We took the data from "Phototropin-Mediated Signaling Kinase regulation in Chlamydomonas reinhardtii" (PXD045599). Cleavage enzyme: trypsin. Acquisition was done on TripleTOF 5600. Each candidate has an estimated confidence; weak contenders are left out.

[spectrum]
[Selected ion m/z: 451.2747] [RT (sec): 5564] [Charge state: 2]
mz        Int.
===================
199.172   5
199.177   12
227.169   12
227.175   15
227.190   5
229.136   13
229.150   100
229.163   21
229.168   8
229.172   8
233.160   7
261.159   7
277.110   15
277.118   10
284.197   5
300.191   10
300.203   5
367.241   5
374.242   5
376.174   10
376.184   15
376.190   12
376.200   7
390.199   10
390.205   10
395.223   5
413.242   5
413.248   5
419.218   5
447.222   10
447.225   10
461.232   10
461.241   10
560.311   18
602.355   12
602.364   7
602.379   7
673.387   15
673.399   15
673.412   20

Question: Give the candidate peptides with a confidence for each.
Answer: ILFEVAPL
Confidence: probable, 95%
Other candidates: nothing close

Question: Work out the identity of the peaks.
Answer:
229.150 y2
227.175 b2
376.184 internal FEV
673.387 b6
199.177 a2
602.355 b5
300.191 y3
390.199 internal LFE
447.222 internal FEVA
374.242 b3